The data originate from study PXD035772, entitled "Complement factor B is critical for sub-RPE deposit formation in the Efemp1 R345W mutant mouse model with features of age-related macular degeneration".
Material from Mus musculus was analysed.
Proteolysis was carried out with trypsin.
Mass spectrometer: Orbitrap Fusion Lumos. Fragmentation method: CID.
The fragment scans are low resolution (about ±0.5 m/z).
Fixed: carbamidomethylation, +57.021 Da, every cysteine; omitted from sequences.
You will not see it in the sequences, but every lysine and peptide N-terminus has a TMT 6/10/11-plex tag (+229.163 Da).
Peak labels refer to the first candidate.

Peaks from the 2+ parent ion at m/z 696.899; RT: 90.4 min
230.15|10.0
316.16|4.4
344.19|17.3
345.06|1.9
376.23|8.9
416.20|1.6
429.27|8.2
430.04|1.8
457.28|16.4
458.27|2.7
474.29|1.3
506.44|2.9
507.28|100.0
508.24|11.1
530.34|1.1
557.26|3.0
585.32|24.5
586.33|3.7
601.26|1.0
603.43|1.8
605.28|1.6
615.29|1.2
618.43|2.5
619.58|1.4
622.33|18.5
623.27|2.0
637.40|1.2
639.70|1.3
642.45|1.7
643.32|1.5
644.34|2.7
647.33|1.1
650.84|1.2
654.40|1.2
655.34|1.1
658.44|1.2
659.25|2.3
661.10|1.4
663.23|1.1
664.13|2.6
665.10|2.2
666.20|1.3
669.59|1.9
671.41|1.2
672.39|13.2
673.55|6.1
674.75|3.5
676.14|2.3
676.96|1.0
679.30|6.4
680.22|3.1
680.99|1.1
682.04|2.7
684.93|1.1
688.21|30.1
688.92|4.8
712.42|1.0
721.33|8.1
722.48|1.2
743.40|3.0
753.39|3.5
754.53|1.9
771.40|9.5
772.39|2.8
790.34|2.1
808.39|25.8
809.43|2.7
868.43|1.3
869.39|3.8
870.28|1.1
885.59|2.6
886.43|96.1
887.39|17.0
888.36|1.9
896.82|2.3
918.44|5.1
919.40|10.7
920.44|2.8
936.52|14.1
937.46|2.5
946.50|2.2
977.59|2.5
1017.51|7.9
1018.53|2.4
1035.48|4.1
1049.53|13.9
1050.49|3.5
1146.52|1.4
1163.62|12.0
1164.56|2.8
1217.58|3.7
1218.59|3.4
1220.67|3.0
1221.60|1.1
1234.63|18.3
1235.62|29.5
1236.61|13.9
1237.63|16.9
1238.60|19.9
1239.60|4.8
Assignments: 316.16 a1 | 344.19 b1 | 376.23 y1 | 429.27 a2 | 457.28 b2 | 458.27 b2 13C | 507.28 y2 | 508.24 y2 13C | 557.26 a3 | 585.32 b3 | 586.33 b3 13C | 622.33 y3 | 623.27 y3 13C | 644.34 a4 | 672.39 b4 | 673.55 b4 13C | 688.21 precursor-H2O²⁺ | 721.33 y4 | 722.48 y4 13C | 743.40 a5 | 753.39 b5-H2O | 754.53 b5-H2O 13C | 771.40 b5 | 772.39 b5 13C | 790.34 y5-H2O | 808.39 y5 | 809.43 y5 13C | 869.39 b6-NH3 | 870.28 b6-NH3 13C | 886.43 b6 | 887.39 b6 13C | 918.44 y6-H2O | 919.40 y6-NH3 | 920.44 y6-NH3 13C | 936.52 y6 | 937.46 y6 13C | 1017.51 b7 | 1018.53 b7 13C | 1049.53 y7 | 1050.49 y7 13C
Peptide call: NLQSVDMK [high]
Theoretical neutral mass: 1391.7848 Da; Intensity explained: 69%; Bond coverage: 7 of 7